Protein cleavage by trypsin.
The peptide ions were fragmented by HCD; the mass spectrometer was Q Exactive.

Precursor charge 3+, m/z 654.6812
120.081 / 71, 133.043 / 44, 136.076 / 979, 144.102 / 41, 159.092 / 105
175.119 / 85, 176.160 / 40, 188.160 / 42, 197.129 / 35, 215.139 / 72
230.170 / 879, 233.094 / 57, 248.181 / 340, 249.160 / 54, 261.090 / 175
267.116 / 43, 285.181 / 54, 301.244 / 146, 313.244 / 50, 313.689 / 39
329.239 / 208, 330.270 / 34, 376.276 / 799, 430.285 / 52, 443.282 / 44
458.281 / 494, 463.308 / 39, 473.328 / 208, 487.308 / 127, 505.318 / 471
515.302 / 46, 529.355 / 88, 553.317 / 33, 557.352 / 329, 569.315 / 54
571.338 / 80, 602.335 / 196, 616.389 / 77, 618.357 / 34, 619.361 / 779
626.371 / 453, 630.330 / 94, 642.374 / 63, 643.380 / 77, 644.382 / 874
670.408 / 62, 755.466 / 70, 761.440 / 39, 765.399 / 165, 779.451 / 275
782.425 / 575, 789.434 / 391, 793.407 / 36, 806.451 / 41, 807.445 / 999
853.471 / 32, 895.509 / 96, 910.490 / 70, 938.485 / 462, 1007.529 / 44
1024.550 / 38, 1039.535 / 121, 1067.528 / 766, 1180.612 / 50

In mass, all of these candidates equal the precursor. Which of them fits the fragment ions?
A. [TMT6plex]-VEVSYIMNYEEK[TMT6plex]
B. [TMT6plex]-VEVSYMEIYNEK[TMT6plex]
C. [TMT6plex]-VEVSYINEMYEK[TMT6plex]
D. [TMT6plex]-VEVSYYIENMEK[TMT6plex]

It is B, [TMT6plex]-VEVSYMEIYNEK[TMT6plex].

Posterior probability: 99%
Marked peaks: [(136.08, "immonium Y"), (230.17, "cleaved tag"), (233.09, "int. ME-CO"), (261.09, "int. ME"), (301.24, "a_1"), (329.24, "b_1"), (376.28, "y_1"), (430.29, "a_2"), (458.28, "b_2"), (487.31, "y_2-H2O"), (505.32, "y_2"), (529.36, "a_3"), (557.35, "b_3"), (602.34, "y_3-NH3"), (616.39, "a_4"), (619.36, "y_3"), (626.37, "b_4-H2O"), (644.38, "b_4"), (765.40, "y_4-NH3"), (779.45, "a_5"), (782.43, "y_4"), (789.43, "b_5-H2O"), (807.45, "b_5"), (895.51, "y_5"), (910.49, "a_6"), (938.49, "b_6"), (1007.53, "y_6-NH3"), (1024.55, "y_6"), (1039.54, "a_7"), (1067.53, "b_7"), (1180.61, "b_8")]